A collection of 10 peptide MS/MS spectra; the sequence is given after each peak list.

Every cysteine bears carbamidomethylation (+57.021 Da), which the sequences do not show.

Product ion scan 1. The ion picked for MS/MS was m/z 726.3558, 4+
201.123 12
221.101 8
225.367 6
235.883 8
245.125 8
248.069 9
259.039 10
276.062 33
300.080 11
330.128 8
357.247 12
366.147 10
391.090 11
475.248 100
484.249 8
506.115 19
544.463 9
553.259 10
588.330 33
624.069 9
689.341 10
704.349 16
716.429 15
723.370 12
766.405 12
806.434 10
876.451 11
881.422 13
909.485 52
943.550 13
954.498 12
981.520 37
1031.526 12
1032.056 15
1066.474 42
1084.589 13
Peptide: DCDDVLQTHPSGTQSGIFNIKLPGSSK via the M+1 peak
ID confidence: 85%
Other possibilities: none close
Molecular formula: C123H197N35O44S
Theoretical neutral mass: 2900.3974 Da
Protein: Fibrinogen alpha chain (FGA, P02671)
Observed mass: 2901.394 Da (M+1 peak)
Annotated peaks: 475.248: y(5) | 588.330: y(6) | 716.429: y(7) | 943.550: y(9) | 909.485: y(18)++ | 766.405: y(22)+++ | 276.062: b(2) | 391.090: b(3) | 506.115: b(4) | 248.069: a(2) | 330.128: internal DDV

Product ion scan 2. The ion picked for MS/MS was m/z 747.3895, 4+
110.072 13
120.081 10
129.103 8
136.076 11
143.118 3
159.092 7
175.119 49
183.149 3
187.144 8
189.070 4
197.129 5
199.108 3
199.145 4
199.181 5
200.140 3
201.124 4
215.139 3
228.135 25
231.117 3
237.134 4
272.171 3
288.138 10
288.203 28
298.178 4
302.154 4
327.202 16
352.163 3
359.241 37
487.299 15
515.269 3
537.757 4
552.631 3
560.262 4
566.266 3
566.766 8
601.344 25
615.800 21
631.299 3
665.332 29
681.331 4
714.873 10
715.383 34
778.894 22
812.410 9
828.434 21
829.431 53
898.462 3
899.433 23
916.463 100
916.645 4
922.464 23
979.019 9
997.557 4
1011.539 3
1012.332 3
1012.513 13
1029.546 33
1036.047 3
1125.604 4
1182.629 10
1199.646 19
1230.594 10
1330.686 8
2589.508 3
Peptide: HVDAHATLNDGVVVQVMGLLSNNNQALR via the M+1 peak
ID confidence: 90%
Other possibilities: none close
Molecular formula: C126H209N41O41S
Theoretical neutral mass: 2984.5250 Da
Protein: Ras GTPase-activating protein-binding protein 1 (G3BP1, Q13283)
Observed mass: 2985.529 Da (M+1 peak)
Annotated peaks: 175.119: y(1) | 288.203: y(2) | 359.241: y(3) | 487.299: y(4) | 601.344: y(5) | 715.383: y(6) | 829.431: y(7) | 916.463: y(8) | 1029.546: y(9) | 515.269: y(9)++ | 1199.646: y(11) | 1330.686: y(12) | 237.134: b(2) | 352.163: b(3) | 560.262: b(5) | 631.299: b(6) | 537.757: b(10)++ | 566.266: b(11)++ | 1230.594: b(12) | 615.800: b(12)++ | 665.332: b(13)++ | 714.873: b(14)++ | 778.894: b(15)++ | 828.434: b(16)++ | 552.631: b(16)+++ | 922.464: b(18)++ | 979.019: b(19)++ | 812.410: y(7)-NH3 | 898.462: y(8)-H2O | 899.433: y(8)-NH3 | 1011.539: y(9)-H2O | 1012.513: y(9)-NH3 | 1125.604: y(10)-NH3 | 1182.629: y(11)-NH3 | 187.144: internal TL-CO | 189.070: internal MG | 197.129: internal TL-H2O | 199.145: internal VV | 200.140: internal LN-CO | 201.124: internal LS | 215.139: internal TL | 228.135: internal LN | 231.117: internal VM | 288.138: internal VMG | 302.154: internal MGL | 327.202: internal VVQ | 110.072: imm H | 566.766: b(11)++ iso1

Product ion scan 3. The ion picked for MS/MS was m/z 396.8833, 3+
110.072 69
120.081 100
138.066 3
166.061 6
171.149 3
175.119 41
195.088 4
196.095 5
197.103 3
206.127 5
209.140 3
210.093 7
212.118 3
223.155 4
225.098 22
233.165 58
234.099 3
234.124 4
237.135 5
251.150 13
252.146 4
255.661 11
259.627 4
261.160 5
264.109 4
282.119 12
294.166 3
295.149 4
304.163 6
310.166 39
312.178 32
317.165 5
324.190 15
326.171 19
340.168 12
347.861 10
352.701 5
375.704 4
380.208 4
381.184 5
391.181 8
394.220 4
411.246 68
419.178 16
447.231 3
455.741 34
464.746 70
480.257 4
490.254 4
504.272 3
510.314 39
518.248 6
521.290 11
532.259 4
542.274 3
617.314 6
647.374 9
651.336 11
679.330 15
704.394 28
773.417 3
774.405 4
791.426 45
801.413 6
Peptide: FLHSGHVVHR
ID confidence: 99%
Other possibilities: none close
Molecular formula: C54H81N19O12
Theoretical neutral mass: 1187.6312 Da
Precursor error: -2.6 ppm
Protein: Mitogen-activated protein kinase 15 (MAPK15, Q8TD08)
Observed mass: 1187.628 Da
Annotated peaks: 175.119: y(1) | 312.178: y(2) | 411.246: y(3) | 206.127: y(3)++ | 510.314: y(4) | 255.661: y(4)++ | 647.374: y(5) | 324.190: y(5)++ | 704.394: y(6) | 352.701: y(6)++ | 791.426: y(7) | 464.746: y(8)++ | 310.166: y(8)+++ | 521.290: y(9)++ | 347.861: y(9)+++ | 261.160: b(2) | 542.274: b(5) | 679.330: b(6) | 340.168: b(6)++ | 294.166: y(2)-H2O | 295.149: y(2)-NH3 | 394.220: y(3)-NH3 | 773.417: y(7)-H2O | 774.405: y(7)-NH3 | 455.741: y(8)-H2O++ | 380.208: b(3)-H2O | 234.124: b(4)-H2O++ | 233.165: a(2) | 651.336: a(6) | 195.088: internal GH | 197.103: internal HS-CO | 209.140: internal HV-CO | 223.155: internal LH-CO | 225.098: internal HS | 237.135: internal HV | 251.150: internal LH | 264.109: internal HSG-H2O | 282.119: internal HSG | 419.178: internal HSGH | 110.072: imm H | 120.081: imm F

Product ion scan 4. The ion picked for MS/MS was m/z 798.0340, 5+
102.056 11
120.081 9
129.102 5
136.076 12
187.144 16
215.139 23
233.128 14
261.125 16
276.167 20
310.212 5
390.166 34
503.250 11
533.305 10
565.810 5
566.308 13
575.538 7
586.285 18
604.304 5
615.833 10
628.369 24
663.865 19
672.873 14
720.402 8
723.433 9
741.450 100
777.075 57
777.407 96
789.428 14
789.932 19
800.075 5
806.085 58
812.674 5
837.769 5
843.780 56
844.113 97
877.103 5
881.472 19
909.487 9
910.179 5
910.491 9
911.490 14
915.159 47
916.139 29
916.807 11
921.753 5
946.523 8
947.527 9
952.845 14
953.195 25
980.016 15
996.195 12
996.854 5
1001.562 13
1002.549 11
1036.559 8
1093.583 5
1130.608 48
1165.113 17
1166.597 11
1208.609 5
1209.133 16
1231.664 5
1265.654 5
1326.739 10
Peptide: KGELSIIPYEITLLSPCLHMLPHLHFGLKDKETR
ID confidence: 99%
Other possibilities: none close
Molecular formula: C182H293N47O49S2
Theoretical neutral mass: 3985.1322 Da
Precursor error: +0.4 ppm
Protein: Lysine--tRNA ligase (KARS1, Q15046)
Observed mass: 3985.134 Da
Annotated peaks: 276.167: y(2) | 533.305: y(4) | 946.523: y(8) | 1093.583: y(9) | 615.833: y(10)++ | 789.428: y(13)++ | 911.490: y(15)++ | 980.016: y(16)++ | 1036.559: y(17)++ | 1165.113: y(19)++ | 777.075: y(19)+++ | 1208.609: y(20)++ | 806.085: y(20)+++ | 843.780: y(21)+++ | 881.472: y(22)+++ | 915.159: y(23)+++ | 952.845: y(24)+++ | 628.369: b(6) | 741.450: b(7) | 1001.562: b(9) | 1130.608: b(10) | 565.810: b(10)++ | 672.873: b(12)++ | 723.433: b(7)-H2O | 1326.739: b(12)-H2O | 663.865: b(12)-H2O++ | 720.402: b(13)-H2O++ | 187.144: internal IT-CO | 215.139: internal IT | 233.128: internal PY-CO | 261.125: internal PY | 390.166: internal PYE | 503.250: internal IPYE | 102.056: imm E | 120.081: imm F | 136.076: imm Y | 777.407: y(19)+++ iso1 | 789.932: y(13)++ iso1 | 844.113: y(21)+++ iso1 | 947.527: y(8) iso1

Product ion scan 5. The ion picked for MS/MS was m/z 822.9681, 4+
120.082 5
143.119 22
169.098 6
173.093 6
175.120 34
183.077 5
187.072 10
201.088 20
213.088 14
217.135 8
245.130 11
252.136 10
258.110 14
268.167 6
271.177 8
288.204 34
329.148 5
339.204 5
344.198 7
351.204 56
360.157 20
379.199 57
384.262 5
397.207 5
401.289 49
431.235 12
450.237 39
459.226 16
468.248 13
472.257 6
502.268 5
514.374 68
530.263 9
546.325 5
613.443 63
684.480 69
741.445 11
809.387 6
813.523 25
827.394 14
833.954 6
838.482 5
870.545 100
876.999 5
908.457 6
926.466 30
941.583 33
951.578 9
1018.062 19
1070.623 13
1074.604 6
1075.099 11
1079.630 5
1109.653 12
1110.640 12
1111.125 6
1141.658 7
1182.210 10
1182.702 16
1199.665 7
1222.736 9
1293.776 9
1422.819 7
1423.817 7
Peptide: EPAVAPDFVPFVQLRPLSALAEAGEAVLLLR
ID confidence: 95%
Other possibilities: none close
Molecular formula: C153H246N38O42
Theoretical neutral mass: 3287.8282 Da
Precursor error: +4.6 ppm
Protein: Uncharacterized protein KIAA2013 (KIAA2013, Q8IYS2)
Observed mass: 3287.843 Da
Annotated peaks: 175.120: y(1) | 288.204: y(2) | 401.289: y(3) | 514.374: y(4) | 613.443: y(5) | 684.480: y(6) | 813.523: y(7) | 870.545: y(8) | 941.583: y(9) | 1070.623: y(10) | 1141.658: y(11) | 1182.210: y(22)++ | 397.207: b(4) | 468.248: b(5) | 827.394: b(8) | 926.466: b(9) | 833.954: b(15)++ | 1018.062: b(19)++ | 1074.604: b(20)++ | 271.177: y(2)-NH3 | 384.262: y(3)-NH3 | 1222.736: y(23)-H2O++ | 379.199: b(4)-H2O | 450.237: b(5)-H2O | 809.387: b(8)-H2O | 908.457: b(9)-H2O | 169.098: internal PA | 173.093: internal AE-CO | 183.077: internal AE-H2O | 187.072: internal GE | 201.088: internal AE | 213.088: internal PD | 217.135: internal PF-CO | 245.130: internal PF | 258.110: internal EAG | 268.167: internal PAV | 329.148: internal AEAG | 339.204: internal PAVA | 344.198: internal FVP | 360.157: internal PDF | 459.226: internal PDFV | 472.257: internal PFVQ | 741.445: internal PFVQLR | 120.082: imm F | 1075.099: b(20)++ iso1 | 1182.702: y(22)++ iso1

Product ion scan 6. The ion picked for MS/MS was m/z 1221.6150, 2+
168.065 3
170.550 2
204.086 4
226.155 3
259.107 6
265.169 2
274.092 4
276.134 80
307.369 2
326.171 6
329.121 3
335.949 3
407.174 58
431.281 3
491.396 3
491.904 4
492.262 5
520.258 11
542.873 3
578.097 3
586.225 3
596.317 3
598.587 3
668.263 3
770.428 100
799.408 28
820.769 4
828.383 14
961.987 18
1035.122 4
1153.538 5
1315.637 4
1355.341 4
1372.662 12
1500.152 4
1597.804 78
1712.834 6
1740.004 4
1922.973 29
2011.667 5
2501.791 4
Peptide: FQMIPLDPKGTSQNDPNWVVR
ID confidence: 90%
Other possibilities: none close
Molecular formula: C109H168N30O32S
Theoretical neutral mass: 2441.2162 Da
Precursor error: -0.3 ppm
Protein: Thrombospondin-1 (THBS1, P07996)
Observed mass: 2441.215 Da
Annotated peaks: 770.428: y(6) | 1315.637: y(11) | 1372.662: y(12) | 1597.804: y(14) | 799.408: y(14)++ | 1712.834: y(15) | 1922.973: y(17) | 961.987: y(17)++ | 276.134: b(2) | 407.174: b(3) | 520.258: b(4) | 259.107: b(2)-NH3 | 492.262: a(4) | 226.155: internal PK | 326.171: internal PLD | 596.317: internal PNWVV

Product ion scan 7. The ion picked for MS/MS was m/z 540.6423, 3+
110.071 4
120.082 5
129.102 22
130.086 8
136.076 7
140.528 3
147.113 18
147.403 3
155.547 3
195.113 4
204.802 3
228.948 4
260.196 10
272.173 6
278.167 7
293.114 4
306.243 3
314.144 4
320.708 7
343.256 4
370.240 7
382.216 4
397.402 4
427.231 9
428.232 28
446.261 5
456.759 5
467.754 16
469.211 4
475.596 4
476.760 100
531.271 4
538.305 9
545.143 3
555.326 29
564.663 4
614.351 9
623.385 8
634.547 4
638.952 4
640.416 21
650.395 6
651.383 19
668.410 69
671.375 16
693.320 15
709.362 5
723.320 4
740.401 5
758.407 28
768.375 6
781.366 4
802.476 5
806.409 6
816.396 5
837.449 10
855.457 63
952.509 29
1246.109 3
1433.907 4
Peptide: KLQQGIPPSGPAGELK
ID confidence: 99%
Other possibilities: none close
Molecular formula: C72H122N20O22
Theoretical neutral mass: 1618.9043 Da
Precursor error: +0.5 ppm
Protein: Nucleobindin-2 (NUCB2, P80303)
Observed mass: 1618.905 Da
Annotated peaks: 147.113: y(1) | 260.196: y(2) | 446.261: y(4) | 614.351: y(6) | 671.375: y(7) | 758.407: y(8) | 855.457: y(9) | 428.232: y(9)++ | 952.509: y(10) | 476.760: y(10)++ | 555.326: b(5) | 278.167: b(5)++ | 668.410: b(6) | 129.102: y(1)-H2O | 130.086: y(1)-NH3 | 740.401: y(8)-H2O | 837.449: y(9)-H2O | 467.754: y(10)-H2O++ | 650.395: b(6)-H2O | 651.383: b(6)-NH3 | 640.416: a(6) | 195.113: internal PP | 314.144: internal QQG | 427.231: internal LQQG

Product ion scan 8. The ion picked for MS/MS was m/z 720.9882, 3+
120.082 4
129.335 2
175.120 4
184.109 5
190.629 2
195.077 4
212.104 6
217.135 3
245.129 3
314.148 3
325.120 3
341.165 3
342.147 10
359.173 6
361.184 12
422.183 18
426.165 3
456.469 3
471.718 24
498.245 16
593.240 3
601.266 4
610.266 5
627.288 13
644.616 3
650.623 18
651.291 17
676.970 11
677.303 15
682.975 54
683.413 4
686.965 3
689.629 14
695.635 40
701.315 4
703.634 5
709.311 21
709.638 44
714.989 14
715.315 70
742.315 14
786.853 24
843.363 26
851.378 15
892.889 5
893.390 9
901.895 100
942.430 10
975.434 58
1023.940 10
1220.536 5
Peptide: NPFTETREEDVTDEHGER
ID confidence: 99%
Other possibilities: none close
Molecular formula: C88H133N27O37
Theoretical neutral mass: 2159.9356 Da
Precursor error: +3.3 ppm
Protein: Protein FAM9A (FAM9A, Q8IZU1)
Observed mass: 2159.943 Da
Annotated peaks: 175.120: y(1) | 361.184: y(3) | 498.245: y(4) | 627.288: y(5) | 314.148: y(5)++ | 742.315: y(6) | 843.363: y(7) | 422.183: y(7)++ | 942.430: y(8) | 471.718: y(8)++ | 786.853: y(13)++ | 851.378: y(14)++ | 901.895: y(15)++ | 650.623: y(16)+++ | 682.975: y(17)+++ | 212.104: b(2) | 359.173: b(3) | 610.266: b(10)++ | 892.889: y(15)-H2O++ | 893.390: y(15)-NH3++ | 195.077: b(2)-NH3 | 341.165: b(3)-H2O | 342.147: b(3)-NH3 | 601.266: b(10)-H2O++ | 651.291: b(11)-NH3++ | 701.315: b(12)-H2O++ | 184.109: a(2) | 714.989: precursor-H2O+++ | 715.315: precursor-NH3+++ | 217.135: internal PF-CO | 245.129: internal PF | 120.082: imm F

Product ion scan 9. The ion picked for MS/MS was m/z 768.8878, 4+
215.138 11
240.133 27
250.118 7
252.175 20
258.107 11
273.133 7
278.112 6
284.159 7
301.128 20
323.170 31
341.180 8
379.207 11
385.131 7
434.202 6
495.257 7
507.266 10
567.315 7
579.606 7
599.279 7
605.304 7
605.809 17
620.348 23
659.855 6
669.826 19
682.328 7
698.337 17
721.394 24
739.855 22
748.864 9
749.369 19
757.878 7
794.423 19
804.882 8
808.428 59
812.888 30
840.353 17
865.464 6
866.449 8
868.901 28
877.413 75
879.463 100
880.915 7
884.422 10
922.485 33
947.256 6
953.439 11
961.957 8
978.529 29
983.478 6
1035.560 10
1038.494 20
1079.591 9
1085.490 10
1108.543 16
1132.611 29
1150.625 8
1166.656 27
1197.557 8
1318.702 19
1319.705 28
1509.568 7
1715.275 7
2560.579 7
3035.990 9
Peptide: HYNIRPTAGAQEGTQEPAATVASTLQFGR via the M+1 peak
ID confidence: 90%
Other possibilities: none close
Molecular formula: C132H207N41O44
Theoretical neutral mass: 3070.5221 Da
Protein: Epididymis-specific alpha-mannosidase (MAN2B2, Q9Y2E5)
Observed mass: 3071.522 Da (M+1 peak)
Annotated peaks: 379.207: y(3) | 507.266: y(4) | 620.348: y(5) | 721.394: y(6) | 808.428: y(7) | 879.463: y(8) | 978.529: y(9) | 1150.625: y(11) | 1318.702: y(13) | 659.855: y(13)++ | 301.128: b(2) | 605.304: b(11)++ | 669.826: b(12)++ | 698.337: b(13)++ | 748.864: b(14)++ | 812.888: b(15)++ | 877.413: b(16)++ | 1132.611: y(11)-H2O | 739.855: b(14)-H2O++ | 868.901: b(16)-NH3++ | 1038.494: b(20)-H2O++ | 273.133: a(2) | 215.138: internal TL | 240.133: internal PAA | 250.118: internal YN-CO | 258.107: internal QE | 278.112: internal YN | 341.180: internal PAAT | 605.809: b(11)++ iso1 | 749.369: b(14)++ iso1 | 1319.705: y(13) iso1

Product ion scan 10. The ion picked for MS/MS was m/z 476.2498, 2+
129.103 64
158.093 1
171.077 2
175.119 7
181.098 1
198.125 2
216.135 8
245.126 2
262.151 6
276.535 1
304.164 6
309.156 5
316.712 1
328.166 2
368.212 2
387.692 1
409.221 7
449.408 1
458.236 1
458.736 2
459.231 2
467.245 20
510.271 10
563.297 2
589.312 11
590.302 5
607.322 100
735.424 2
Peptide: ESKPTFSR
ID confidence: 99%
Other possibilities: none close
Molecular formula: C41H66N12O14
Theoretical neutral mass: 950.4821 Da
Precursor error: +3.0 ppm
Protein: SLAM family member 6 (SLAMF6, Q96DU3)
Observed mass: 950.485 Da
Annotated peaks: 175.119: y(1) | 262.151: y(2) | 409.221: y(3) | 510.271: y(4) | 607.322: y(5) | 304.164: y(5)++ | 735.424: y(6) | 368.212: y(6)++ | 158.093: y(1)-NH3 | 245.126: y(2)-NH3 | 589.312: y(5)-H2O | 467.245: precursor-H2O++ | 198.125: internal SK-H2O | 216.135: internal SK

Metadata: The sample was taken from Homo sapiens. Proteins were subjected to digestion with trypsin. The fragmentation method was HCD.